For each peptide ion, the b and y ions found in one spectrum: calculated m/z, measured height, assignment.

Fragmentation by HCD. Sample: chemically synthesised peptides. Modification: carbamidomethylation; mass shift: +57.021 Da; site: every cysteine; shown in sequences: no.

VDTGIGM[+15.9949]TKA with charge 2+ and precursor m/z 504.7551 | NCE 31
215.103;83.0 [b2]|218.150;12.0 [y2]|373.172;17.0 [b4]|397.707;25.0 [y8^2]|486.256;17.0 [b5]|
523.254;100.0 [y5]|636.339;51.0 [y6]|693.360;69.0 [y7]|794.408;100.0 [y8]|909.435;63.0 [y9]

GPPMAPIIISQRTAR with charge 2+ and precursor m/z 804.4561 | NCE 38
155.081;100.0 [b2]|175.119;97.0 [y1]|252.134;70.0 [b3]|347.204;11.0 [y3]|383.175;25.0 [b4]|
454.212;40.0 [b5]|577.854;44.0 [y10^2]|613.372;13.0 [y11^2]|718.395;6.0 [y6]|727.419;19.0 [y13^2]|
775.945;13.0 [y14^2]|831.480;9.0 [y7]|944.564;8.0 [y8]|1154.700;56.0 [y10]|1225.738;11.0 [y11]|
1453.831;16.0 [y13]

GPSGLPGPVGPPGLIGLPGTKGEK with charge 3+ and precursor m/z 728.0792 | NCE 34
147.113;12.0 [y1]|155.081;16.0 [b2]|242.114;7.0 [b3]|276.155;2.0 [y2]|299.135;8.0 [b4]|
310.174;3.0 [y6^2]|333.177;8.0 [y3]|358.701;23.0 [y7^2]|412.219;22.0 [b5]|415.243;4.0 [y8^2]|
461.272;7.0 [y4]|562.320;6.0 [y5]|566.293;4.0 [b7]|619.341;12.0 [y6]|663.346;3.0 [b8]|
682.401;15.0 [y14^2]|710.912;5.0 [y15^2]|716.394;100.0 [y7]|762.414;10.0 [b9]|808.972;6.0 [y17^2]|
819.436;16.0 [b10]|829.478;9.0 [y8]|837.483;5.0 [y18^2]|886.009;25.0 [y19^2]|886.499;59.0 [y9]|
916.489;4.0 [b11]|999.583;13.0 [y10]|1070.563;19.0 [b13]|1169.689;4.0 [y12]|1183.647;17.0 [b14]|
1266.742;9.0 [y13]|1353.753;6.0 [b16]|1363.794;8.0 [y14]|1420.816;9.0 [y15]

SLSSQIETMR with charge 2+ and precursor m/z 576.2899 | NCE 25
175.119;10.0 [y1]|201.123;49.0 [b2]|288.155;11.0 [b3]|306.159;3.0 [y2]|389.200;5.0 [y6^2]|
407.207;10.0 [y3]|432.716;4.0 [y7^2]|476.232;10.0 [y8^2]|503.246;4.0 [b5]|532.774;2.0 [y9^2]|
536.250;32.0 [y4]|616.330;2.0 [b6]|649.334;37.0 [y5]|777.392;19.0 [y6]|864.424;30.0 [y7]|
951.456;100.0 [y8]

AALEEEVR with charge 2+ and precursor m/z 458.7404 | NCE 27
143.081;27.0 [b2]|175.119;8.0 [y1]|256.166;13.0 [b3]|274.187;6.0 [y2]|385.208;4.0 [b4]|
387.703;30.0 [y6^2]|403.230;14.0 [y3]|423.222;3.0 [y7^2]|514.251;3.0 [b5]|532.273;73.0 [y4]|
643.293;14.0 [b6]|661.315;100.0 [y5]|774.399;62.0 [y6]|845.436;8.0 [y7]

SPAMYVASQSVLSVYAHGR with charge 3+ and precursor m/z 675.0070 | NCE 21
185.092;10.0 [b2]|256.129;30.0 [b3]|387.170;30.0 [b4]|550.233;20.0 [b5]|603.300;20.0 [y5]|
649.301;20.0 [b6]|652.341;30.0 [y12^2]|687.860;60.0 [y13^2]|702.368;10.0 [y6]|737.394;60.0 [y14^2]|
789.400;20.0 [y7]|818.926;100.0 [y15^2]|884.446;40.0 [y16^2]|919.965;40.0 [y17^2]

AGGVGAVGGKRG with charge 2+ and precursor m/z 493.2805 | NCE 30
129.066;5.0 [b2]|186.087;17.0 [b3]|232.140;2.0 [y2]|285.156;14.0 [b4]|287.177;3.0 [y6^2]|
322.696;3.0 [y7^2]|342.177;4.0 [b5]|351.206;21.0 [y8^2]|400.741;12.0 [y9^2]|413.214;6.0 [b6]|
417.257;6.0 [y4]|429.251;36.0 [y10^2]|455.764;1.0 [b11^2]|474.278;40.0 [y5]|512.283;2.0 [b7]|
573.347;27.0 [y6]|644.384;22.0 [y7]|701.405;100.0 [y8]|800.474;4.0 [y9]|857.495;10.0 [y10]

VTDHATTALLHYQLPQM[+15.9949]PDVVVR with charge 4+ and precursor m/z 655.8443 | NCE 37
175.119;15.0 [y1]|201.123;5.0 [b2]|274.187;3.0 [y2]|342.706;10.0 [y6^2]|373.256;8.0 [y3]|
453.209;6.0 [b4]|472.324;39.0 [y4]|524.246;8.0 [b5]|580.807;24.0 [b11^2]|587.351;14.0 [y5]|
625.294;4.0 [b6]|662.338;20.0 [b12^2]|684.404;100.0 [y6]|726.367;68.0 [b13^2]|782.910;27.0 [b14^2]|
797.379;9.0 [b8]|831.439;8.0 [y7]|895.465;4.0 [b16^2]|910.463;15.0 [b9]|1023.547;19.0 [b10]|
1160.606;3.0 [b11]|1323.669;1.0 [b12]

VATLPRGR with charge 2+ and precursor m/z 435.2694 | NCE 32
171.113;28.0 [b2]|175.119;47.0 [y1]|232.140;7.0 [y2]|243.151;5.0 [y4^2]|272.160;100.0 [b3]|
299.693;4.0 [y5^2]|350.217;7.0 [y6^2]|385.735;9.0 [y7^2]|485.294;8.0 [y4]|598.378;4.0 [y5]|
638.398;7.0 [b6]|695.420;14.0 [b7]|699.426;11.0 [y6]|770.463;6.0 [y7]

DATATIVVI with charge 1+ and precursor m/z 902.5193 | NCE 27
231.170;15.9 [y2]|288.119;11.4 [b3]|359.156;18.2 [b4]|460.204;77.3 [b5]|573.288;77.3 [b6]|
672.356;100.0 [b7]|771.425;22.7 [b8]